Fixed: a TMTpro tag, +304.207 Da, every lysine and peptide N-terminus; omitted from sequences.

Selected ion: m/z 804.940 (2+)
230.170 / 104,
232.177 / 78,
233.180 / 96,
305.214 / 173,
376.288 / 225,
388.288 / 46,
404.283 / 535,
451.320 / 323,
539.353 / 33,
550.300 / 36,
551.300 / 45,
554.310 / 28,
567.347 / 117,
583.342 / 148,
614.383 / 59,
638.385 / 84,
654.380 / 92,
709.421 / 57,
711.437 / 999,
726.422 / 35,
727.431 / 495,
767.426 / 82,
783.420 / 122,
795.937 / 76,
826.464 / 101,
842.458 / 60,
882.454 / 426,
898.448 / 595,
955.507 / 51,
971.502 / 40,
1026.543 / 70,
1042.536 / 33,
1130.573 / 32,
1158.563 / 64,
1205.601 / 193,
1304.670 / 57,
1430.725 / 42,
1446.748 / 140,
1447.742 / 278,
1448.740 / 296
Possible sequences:
1. VYAEDP[Oxidation]YK: likely
What each peak is: 451.320 (y1+) | 614.383 (y2+) | 727.431 (y3+) | 842.458 (y4+) | 971.502 (y5+) | 1042.536 (y6+) | 1205.601 (y7+) | 404.283 (b1+) | 567.347 (b2+) | 638.385 (b3+) | 767.426 (b4+) | 882.454 (b5+) | 1158.563 (b7+) | 709.421 (y3-H2O+) | 376.288 (a1+) | 539.353 (a2+) | 1130.573 (a7+) | 795.937 (precursor-H2O++) | 305.214 (cleaved tag)

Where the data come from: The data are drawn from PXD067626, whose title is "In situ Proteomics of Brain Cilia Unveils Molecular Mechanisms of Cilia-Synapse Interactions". Taxon: Mus musculus. The sample: extract: streptavidin-enriched biotinylated proteins; fraction: fraction 3. The peptides come from proteins digested with trypsin. Method used for fragmentation: HCD.